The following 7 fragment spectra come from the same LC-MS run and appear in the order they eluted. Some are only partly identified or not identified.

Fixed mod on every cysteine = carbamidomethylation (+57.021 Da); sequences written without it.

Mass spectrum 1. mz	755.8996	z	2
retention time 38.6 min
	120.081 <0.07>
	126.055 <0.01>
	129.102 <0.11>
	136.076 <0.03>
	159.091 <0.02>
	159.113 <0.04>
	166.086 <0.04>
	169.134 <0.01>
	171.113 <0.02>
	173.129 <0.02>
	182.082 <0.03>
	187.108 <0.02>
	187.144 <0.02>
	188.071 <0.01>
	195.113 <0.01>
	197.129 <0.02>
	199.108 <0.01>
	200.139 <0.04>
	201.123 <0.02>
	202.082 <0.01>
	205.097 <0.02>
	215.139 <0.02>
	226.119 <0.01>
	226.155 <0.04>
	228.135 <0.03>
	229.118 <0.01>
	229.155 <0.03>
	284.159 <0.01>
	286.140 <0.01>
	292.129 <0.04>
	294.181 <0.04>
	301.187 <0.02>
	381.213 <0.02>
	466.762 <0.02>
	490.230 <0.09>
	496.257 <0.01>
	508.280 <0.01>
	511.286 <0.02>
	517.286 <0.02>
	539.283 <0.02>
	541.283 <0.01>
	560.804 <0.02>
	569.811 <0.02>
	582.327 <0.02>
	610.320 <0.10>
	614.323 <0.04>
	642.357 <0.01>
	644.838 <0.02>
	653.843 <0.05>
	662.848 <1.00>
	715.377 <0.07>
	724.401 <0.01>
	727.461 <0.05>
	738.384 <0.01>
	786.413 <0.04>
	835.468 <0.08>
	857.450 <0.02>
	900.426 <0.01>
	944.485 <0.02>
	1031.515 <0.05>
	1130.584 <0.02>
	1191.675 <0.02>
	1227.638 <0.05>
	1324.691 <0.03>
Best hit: SVPPVSSAAPKPTSW
Estimated probability: 99%
Other contenders: nothing close
Fragment ions:
- y13^2, 662.85
- y4, 490.23
- y6, 715.38
- y12, 1227.64
- y10, 1031.52
- a2, 159.11
- y2, 292.13
- int VPP, 294.18
- y7, 786.41
- y12^2, 614.32
- int PK, 226.16
- y13, 1324.69
- y11, 1130.58
- b2, 187.11
- int PPVSSA, 539.28
- int PT-28, 171.11
- y1, 205.10
- int VP, 197.13
- y9, 944.49
- b11^2, 511.29
- b4, 381.21
- imm(W), 159.09
- y8, 857.45
- int VP-28, 169.13
- int PTS, 286.14
- int PT, 199.11
- b3, 284.16
- int PP, 195.11

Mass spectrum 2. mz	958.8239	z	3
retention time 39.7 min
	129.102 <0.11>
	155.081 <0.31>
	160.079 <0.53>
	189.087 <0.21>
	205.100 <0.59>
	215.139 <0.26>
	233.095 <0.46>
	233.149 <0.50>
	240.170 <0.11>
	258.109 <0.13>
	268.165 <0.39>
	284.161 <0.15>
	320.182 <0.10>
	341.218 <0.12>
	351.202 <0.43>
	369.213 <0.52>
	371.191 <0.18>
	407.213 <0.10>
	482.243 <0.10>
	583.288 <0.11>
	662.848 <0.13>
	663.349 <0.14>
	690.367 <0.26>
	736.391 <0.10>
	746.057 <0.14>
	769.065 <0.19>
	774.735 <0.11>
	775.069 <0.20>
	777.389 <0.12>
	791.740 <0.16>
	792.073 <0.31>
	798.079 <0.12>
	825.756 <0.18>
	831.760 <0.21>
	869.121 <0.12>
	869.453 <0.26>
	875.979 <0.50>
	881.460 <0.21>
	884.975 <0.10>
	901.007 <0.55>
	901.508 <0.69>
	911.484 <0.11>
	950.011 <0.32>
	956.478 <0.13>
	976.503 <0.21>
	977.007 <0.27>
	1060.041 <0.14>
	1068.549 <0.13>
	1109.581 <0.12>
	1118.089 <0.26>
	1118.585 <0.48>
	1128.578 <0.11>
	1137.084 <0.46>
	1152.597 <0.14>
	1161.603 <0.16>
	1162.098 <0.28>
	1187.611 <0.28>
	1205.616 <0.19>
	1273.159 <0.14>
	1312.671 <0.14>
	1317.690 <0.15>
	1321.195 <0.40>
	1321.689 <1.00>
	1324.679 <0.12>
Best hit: MTPGLTPANSQASKATPKLDSSPSVSSTL as its M+1 isotope
Estimated probability: 90%
Other contenders: nothing close
Fragment ions:
- y27^2 M+1, 1321.69
- a2, 205.10
- int TPGL, 369.21
- y2, 233.15
- y23^2, 1137.08
- b2, 233.10
- y27^2, 1321.20
- int PGL, 268.17
- y24^2, 1187.61
- y7, 690.37
- y2-18, 215.14
- int SPSV, 371.19
- y13, 1317.69
- int PSV, 284.16
- y8, 777.39
- b6-18, 583.29
- y23-17^2, 1128.58
- y4, 407.21
- y15-18^2, 736.39
- y3, 320.18
- b5-18, 482.24

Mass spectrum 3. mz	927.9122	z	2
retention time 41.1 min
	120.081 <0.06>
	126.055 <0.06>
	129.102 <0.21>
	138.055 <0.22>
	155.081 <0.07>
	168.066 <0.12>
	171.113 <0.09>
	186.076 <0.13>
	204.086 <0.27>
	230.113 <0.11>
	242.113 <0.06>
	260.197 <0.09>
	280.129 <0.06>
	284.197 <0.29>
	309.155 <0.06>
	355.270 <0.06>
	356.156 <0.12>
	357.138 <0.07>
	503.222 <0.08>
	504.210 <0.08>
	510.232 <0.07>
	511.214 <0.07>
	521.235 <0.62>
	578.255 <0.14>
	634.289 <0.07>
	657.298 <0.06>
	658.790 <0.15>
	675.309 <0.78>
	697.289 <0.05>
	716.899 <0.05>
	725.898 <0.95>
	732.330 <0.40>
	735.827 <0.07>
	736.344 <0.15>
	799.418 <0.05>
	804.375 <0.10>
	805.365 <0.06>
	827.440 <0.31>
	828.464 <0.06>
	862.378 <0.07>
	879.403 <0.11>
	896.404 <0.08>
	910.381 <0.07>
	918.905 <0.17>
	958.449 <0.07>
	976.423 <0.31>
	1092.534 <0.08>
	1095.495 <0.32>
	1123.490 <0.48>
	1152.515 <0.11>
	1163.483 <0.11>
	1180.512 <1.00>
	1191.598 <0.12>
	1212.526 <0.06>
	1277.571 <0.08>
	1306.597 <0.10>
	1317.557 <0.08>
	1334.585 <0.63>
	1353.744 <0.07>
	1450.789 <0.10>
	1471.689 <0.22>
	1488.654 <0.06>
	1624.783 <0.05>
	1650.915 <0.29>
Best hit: GFGDSR(me)GGGGNFGPGPGSNF
Estimated probability: 75%
Other contenders: GFGD(me)SRGGGGNFGPGPGSNF, 5%
Positional isomers that this scan does not fully resolve.
Fragment ions (first sequence):
- b13, 1180.51
- y7, 675.31
- b15, 1334.59
- y5, 521.24
- b12, 1123.49
- y8, 732.33
- a12, 1095.50
- b11, 976.42
- parent-18^2, 918.91
- b15-18^2, 658.79
- y6, 578.26
- int PGSN, 356.16
- b13-17, 1163.48
- a13, 1152.52
- y9, 879.40
- a15, 1306.60
- y5-17, 504.21
- b14, 1277.57
- y5-18, 503.22
- b15-17, 1317.56
- int PGPGSN, 510.23
- int GP, 155.08
- b17-18^2, 735.83
- b6, 634.29
- b10, 862.38
- imm(F), 120.08
- y2, 280.13
- y7-18, 657.30
- int GPGP, 309.16
- b17, 1488.65
- b9, 805.37
- int PGS, 242.11

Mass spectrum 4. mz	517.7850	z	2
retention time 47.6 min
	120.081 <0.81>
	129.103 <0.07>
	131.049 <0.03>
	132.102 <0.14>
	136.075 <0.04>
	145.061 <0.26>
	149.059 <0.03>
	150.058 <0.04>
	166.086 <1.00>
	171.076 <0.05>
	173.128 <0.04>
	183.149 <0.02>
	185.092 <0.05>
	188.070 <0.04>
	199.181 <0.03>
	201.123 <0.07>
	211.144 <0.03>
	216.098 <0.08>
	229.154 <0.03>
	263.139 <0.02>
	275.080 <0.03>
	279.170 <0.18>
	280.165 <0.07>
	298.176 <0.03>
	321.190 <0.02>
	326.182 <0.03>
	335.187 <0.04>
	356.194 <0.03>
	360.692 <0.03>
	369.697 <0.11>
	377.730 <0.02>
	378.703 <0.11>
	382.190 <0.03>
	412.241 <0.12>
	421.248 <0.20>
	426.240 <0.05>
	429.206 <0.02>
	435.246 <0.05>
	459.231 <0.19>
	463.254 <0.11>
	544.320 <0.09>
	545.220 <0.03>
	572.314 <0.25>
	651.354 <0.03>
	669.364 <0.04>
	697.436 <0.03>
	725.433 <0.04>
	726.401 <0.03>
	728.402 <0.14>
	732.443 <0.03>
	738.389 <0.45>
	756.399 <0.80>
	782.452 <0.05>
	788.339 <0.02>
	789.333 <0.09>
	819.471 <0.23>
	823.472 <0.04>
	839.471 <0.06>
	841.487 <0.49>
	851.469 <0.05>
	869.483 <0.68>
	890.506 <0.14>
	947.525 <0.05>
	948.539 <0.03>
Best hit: SGASRLPSLF
Estimated probability: 99%
Other contenders: nothing close
Fragment ions:
- y1, 166.09
- imm(F), 120.08
- b8, 756.40
- b9, 869.48
- a9, 841.49
- b8-18, 738.39
- b2, 145.06
- b6, 572.31
- y7, 819.47
- b5, 459.23
- y2, 279.17
- a8, 728.40
- y8, 890.51
- b8-18^2, 369.70
- b8^2, 378.70
- y4, 463.25
- a6, 544.32
- b3, 216.10
- int LPS-18, 280.17
- int SL, 201.12
- y9, 947.53
- int PS, 185.09
- b9^2, 435.25
- b9-18, 851.47
- b9-18^2, 426.24
- b7, 669.36
- b7^2, 335.19
- int SL-28, 173.13
- int LPS, 298.18
- b7-18^2, 326.18
- y6, 732.44
- b7-18, 651.35
- int LP, 211.14
- int LP-28, 183.15

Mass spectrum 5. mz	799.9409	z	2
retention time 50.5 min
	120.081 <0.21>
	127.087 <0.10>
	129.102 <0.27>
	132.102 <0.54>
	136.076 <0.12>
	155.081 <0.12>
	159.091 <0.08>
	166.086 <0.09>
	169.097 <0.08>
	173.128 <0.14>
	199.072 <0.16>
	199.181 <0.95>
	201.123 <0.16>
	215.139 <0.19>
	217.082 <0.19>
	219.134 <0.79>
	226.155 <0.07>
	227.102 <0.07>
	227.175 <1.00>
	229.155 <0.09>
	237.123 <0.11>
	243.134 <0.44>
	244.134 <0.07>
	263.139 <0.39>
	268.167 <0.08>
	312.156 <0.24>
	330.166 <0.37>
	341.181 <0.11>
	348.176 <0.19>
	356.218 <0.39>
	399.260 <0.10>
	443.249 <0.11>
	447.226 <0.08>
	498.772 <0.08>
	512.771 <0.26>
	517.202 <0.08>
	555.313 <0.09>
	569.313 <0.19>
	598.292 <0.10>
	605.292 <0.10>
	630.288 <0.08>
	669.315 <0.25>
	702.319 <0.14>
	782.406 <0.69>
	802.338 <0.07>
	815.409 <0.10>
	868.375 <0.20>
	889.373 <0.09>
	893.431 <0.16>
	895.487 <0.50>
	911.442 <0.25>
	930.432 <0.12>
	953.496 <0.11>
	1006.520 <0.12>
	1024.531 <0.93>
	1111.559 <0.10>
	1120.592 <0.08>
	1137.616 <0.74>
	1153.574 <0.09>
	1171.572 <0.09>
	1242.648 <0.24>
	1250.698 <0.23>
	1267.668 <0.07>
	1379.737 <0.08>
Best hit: ILEPDKQEALIESL as its M+1 isotope
Estimated probability: 99%
Other contenders: nothing close
Fragment ions:
- b2, 227.18
- a2, 199.18
- b9, 1024.53
- y2, 219.13
- b10, 1137.62
- y1, 132.10
- int LE, 243.13
- b3, 356.22
- y3-18, 330.17
- b9^2, 512.77
- y11, 1242.65
- b11, 1250.70
- y3, 348.18
- int LE-28, 215.14
- int ES, 217.08
- b10^2, 569.31
- y2-18, 201.12
- int ES-18, 199.07
- b9-18, 1006.52
- b8, 953.50
- int PDK, 341.18
- y4-18, 443.25
- b12, 1379.74
- b10-17, 1120.59
- int EP, 227.10

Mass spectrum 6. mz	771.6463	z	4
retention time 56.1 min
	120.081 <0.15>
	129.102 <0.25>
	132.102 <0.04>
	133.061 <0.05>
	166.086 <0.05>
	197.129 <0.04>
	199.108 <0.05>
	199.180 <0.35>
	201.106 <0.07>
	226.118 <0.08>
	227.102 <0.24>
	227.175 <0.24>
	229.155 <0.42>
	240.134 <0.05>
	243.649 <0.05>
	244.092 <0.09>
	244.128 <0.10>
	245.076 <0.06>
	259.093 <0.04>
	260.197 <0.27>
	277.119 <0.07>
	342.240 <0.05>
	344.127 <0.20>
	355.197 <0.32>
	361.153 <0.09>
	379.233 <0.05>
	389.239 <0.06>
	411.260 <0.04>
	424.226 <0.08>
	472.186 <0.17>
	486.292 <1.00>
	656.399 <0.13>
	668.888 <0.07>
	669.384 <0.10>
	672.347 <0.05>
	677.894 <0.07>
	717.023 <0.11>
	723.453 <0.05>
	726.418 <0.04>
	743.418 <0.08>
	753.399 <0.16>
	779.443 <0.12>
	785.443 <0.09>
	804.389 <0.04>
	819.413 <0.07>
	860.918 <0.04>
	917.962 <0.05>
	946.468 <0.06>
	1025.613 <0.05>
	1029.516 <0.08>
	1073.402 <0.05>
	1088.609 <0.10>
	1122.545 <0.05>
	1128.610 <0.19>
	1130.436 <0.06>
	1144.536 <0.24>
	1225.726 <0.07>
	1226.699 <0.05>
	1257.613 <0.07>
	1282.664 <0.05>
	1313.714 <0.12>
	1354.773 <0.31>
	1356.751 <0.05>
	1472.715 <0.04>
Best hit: LLTTFPRPVTVEPMDQLDDEEGLPEKL as its M+1 isotope
Estimated probability: 98%
Other contenders: nothing close
Fragment ions:
- y4, 486.29
- a2, 199.18
- int PEK, 355.20
- b12, 1354.77
- y2, 260.20
- b2, 227.18
- int EP, 227.10
- y10, 1144.54
- int PMD, 344.13
- int PMDQ, 472.19
- imm(F), 120.08
- y6, 656.40
- b12-17^2, 669.38
- int DQ, 244.09
- y7, 785.44
- y9, 1029.52
- b12-18^2, 668.89
- y11, 1257.61
- b12^2, 677.89
- b11, 1225.73
- int DE, 245.08
- y3, 389.24
- y4^2, 243.65
- int EP-28, 199.11
- b9, 1025.61
- b4-18, 411.26
- int PV, 197.13
- b13^2, 726.42
- int EE, 259.09
- y1, 132.10

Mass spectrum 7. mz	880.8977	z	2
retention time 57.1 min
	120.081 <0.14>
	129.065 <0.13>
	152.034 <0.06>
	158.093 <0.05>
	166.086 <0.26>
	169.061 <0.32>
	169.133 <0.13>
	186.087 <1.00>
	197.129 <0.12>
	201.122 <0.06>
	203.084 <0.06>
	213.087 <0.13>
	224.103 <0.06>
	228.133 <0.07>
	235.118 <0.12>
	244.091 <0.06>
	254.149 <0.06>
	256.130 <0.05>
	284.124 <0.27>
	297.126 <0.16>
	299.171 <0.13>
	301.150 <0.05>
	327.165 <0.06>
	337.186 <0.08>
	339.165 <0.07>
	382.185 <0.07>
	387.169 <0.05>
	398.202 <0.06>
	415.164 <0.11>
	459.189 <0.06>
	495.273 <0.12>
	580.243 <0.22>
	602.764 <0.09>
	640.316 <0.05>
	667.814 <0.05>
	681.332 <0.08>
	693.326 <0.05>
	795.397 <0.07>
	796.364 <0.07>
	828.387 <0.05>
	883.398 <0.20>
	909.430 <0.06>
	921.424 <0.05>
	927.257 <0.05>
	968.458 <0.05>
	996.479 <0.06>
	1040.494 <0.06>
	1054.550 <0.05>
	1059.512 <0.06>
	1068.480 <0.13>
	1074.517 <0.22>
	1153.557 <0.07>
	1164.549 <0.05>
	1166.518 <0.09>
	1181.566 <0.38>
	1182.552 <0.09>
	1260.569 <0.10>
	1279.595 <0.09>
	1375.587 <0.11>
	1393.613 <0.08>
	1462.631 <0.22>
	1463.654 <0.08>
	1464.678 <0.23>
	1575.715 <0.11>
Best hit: GQLSN(deam)GEPHFLPDAMF
Estimated probability: 99%
Other contenders: nothing close
Fragment ions:
- b2, 186.09
- b11, 1181.57
- b2-17, 169.06
- int GEP, 284.12
- y1, 166.09
- b14, 1464.68
- y13, 1462.63
- y5, 580.24
- y9, 1074.52
- y2, 297.13
- imm(F), 120.08
- b3, 299.17
- b10, 1068.48
- int PD, 213.09
- int PHFL, 495.27
- int PH, 235.12
- y12, 1375.59
- int PDAM, 415.16
- y14, 1575.72
- y11, 1260.57
- int PHF, 382.19
- a11, 1153.56
- int LS, 201.12
- int AM, 203.08
- a2, 158.09
- y6, 693.33

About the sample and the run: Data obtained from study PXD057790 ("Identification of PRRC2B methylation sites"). The sample comes from Homo sapiens. Anti-HA immunoprecipitation from HEK 293T cells; S-trap digestion with chymotrypsin, reduction and alkylation, Oasis HLB cleanup; nanoAcquity nanoLC on Q Exactive Plus, DDA Top10; Proteome Discoverer search for arginine methylation. Sample conditions: strain: HEK 293T; extract: chymotrypsin digest. Protease used: chymotrypsin. Peptide fragmentation: HCD.